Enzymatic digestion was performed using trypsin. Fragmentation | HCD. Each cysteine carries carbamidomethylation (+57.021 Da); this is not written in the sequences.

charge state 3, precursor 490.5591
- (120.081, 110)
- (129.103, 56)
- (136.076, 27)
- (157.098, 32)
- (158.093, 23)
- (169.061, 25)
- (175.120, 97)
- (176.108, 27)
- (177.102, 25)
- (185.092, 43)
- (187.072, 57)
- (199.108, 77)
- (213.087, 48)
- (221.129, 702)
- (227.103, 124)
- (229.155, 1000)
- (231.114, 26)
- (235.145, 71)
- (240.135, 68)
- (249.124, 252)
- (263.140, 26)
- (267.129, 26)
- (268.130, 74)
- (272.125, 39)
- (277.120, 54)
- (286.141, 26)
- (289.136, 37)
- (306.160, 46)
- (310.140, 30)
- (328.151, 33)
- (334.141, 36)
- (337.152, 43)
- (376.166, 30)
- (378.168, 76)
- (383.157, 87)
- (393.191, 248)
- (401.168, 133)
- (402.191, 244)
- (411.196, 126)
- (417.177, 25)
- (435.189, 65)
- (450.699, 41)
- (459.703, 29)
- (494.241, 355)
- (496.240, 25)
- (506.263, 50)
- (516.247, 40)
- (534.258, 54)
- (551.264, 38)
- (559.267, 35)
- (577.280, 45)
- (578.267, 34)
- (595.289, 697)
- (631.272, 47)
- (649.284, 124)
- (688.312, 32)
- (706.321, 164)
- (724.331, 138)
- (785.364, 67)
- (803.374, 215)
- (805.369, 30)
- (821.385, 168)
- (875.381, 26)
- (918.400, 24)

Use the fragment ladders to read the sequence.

The uncharged mass of the precursor at m/z 490.5591 (3+) is 1468.655 Da.

Starting from water plus a proton (19.018), the y series reads from the C-terminus:
y1 175.120: +156.102 = R
y2 306.160: +131.040 = M
y3 393.191: +87.031 = S
y4 494.241: +101.050 = T
y5 595.289: +101.048 = T
y6 724.331: +129.042 = a gap consistent with E
y7 821.385: +97.054 = P
Difference between MH+ and the last y ion: 648.28 = a gap of unknown composition

The b-ion series, read from the N-terminus, with a start of 1.007 (one proton):
b2 249.124: +248.117 = maybe F + T; order not shown
b3 378.168: +129.044 = E
b4 435.189: +57.021 = G
b5 534.258: +99.069 = V
b6 649.284: +115.026 = D
b8 875.381: +226.097 = maybe E + P; order not shown

Sequence with mass gaps: [gap 248.117]EGVDP[gap 129.042]TTSMR.

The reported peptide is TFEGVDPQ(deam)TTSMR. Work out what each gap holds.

- TF: calculated 248.116, observed 248.117
- Q(deam): calculated 129.043, observed 129.042
The whole peptide comes to 1468.650 Da, against 1468.655 measured.

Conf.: 99%
Fragment annotation: 120.081 (immonium F), 129.103 (int GV-CO), 157.098 (int GV), 158.093 (y1-NH3), 169.061 (int EG-H2O), 175.120 (y1), 185.092 (int DP-CO), 187.072 (int EG), 199.108 (int PQ(deam)-CO), 213.087 (int DP), 221.129 (a2), 227.103 (int PQ(deam)), 231.114 (b2-H2O), 249.124 (b2), 268.130 (int EGV-H2O), 272.125 (int GVD), 277.120 (int FE), 286.141 (int EGV), 289.136 (y2-NH3), 306.160 (y2), 310.140 (int PQ(deam)T-H2O), 328.151 (int PQ(deam)T), 334.141 (int FEG), 376.166 (y3-NH3), 378.168 (b3), 393.191 (y3), 401.168 (int EGVD), 402.191 (y7-H2O^2), 411.196 (y7^2), 417.177 (b4-H2O), 435.189 (b4), 459.703 (y8-H2O^2), 494.241 (y4), 506.263 (a5), 516.247 (b5-H2O), 534.258 (b5), 577.280 (y5-H2O), 578.267 (y5-NH3), 595.289 (y5), 631.272 (b6-H2O), 649.284 (b6), 706.321 (y6-H2O), 724.331 (y6), 803.374 (y7-H2O), 821.385 (y7), 875.381 (b8), 918.400 (y8-H2O)